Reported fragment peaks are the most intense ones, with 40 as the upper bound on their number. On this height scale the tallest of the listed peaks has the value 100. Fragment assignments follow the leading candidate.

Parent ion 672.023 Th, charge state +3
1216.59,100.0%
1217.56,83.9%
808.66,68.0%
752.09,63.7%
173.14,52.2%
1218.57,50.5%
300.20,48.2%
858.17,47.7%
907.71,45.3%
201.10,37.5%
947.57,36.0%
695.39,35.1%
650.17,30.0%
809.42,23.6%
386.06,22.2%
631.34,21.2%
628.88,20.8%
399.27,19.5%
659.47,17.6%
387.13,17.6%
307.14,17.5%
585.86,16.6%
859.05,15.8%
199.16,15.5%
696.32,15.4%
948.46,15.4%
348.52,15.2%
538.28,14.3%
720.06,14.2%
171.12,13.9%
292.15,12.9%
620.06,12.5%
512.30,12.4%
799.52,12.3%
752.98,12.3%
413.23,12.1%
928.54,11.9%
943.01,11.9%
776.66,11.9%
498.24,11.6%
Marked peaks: 808.66 y13²⁺ | 752.09 y12²⁺ | 173.14 a2 | 300.20 b3 | 858.17 y14²⁺ | 907.71 y15²⁺ | 201.10 b2 | 947.57 y8 | 399.27 b4 | 948.46 y8 iso1 | 538.28 y9²⁺ | 620.06 y10²⁺ | 512.30 b5 | 799.52 y13-H2O²⁺
Rank 1: SIVVLYTYKPQEEAM(ox)VK
Confidence: good
Close rivals: -
PTMs: oxidation on M15 | Elemental formula: C92H148N20O28S | Theoretical neutral mass: 2013.0493 Da | Bonds covered: 7 of 16 | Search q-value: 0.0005 | Protein: Penicillin-binding protein transpeptidase (Ccel_0478, B8I6G8) | Residues: 660-676 | Organism: Ruminiclostridium cellulolyticum

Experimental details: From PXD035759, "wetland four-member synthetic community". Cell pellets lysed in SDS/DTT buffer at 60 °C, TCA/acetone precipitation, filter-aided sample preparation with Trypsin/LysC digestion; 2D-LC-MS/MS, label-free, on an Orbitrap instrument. The sample: organism: Ruminiclostridium cellulolyticum + Desulfovibrio vulgaris + Methanospirillum hungatei + Methanosaeta concilii; strain: H10 + Hildenborough + JF-1 + GP6; material: cells (quad-culture cell pellet); medium: modified VM medium with 10 g/L cellulose. Peptides were produced with trypsin as the protease. Tandem mass spectra were obtained on LTQ Orbitrap Elite by means of HCD fragmentation. The fragment scans are low resolution (about ±0.5 m/z).